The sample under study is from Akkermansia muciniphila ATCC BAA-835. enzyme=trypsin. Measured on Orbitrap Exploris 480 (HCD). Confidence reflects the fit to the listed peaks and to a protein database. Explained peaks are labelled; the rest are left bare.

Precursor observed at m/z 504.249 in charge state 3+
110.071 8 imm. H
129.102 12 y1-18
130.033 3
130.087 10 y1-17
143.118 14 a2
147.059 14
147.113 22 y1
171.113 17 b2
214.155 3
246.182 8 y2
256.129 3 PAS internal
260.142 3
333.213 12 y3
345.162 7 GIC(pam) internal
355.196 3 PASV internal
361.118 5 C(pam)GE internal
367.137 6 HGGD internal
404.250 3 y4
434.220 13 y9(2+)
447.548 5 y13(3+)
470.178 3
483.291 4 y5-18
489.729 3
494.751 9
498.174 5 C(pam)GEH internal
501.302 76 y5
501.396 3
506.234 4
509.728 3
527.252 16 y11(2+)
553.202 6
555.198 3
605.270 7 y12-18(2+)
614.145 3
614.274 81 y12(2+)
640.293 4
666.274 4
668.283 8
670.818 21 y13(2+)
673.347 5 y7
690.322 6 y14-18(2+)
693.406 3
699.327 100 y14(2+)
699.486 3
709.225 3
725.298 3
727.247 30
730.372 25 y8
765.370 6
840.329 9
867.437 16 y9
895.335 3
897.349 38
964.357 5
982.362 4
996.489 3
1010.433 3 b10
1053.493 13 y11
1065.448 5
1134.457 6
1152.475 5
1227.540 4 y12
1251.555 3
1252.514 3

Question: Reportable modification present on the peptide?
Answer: Yes. To be listed: propionamide on C4.

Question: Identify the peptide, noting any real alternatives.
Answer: LGIC(pam)GEHGGDPASVK, probability 90%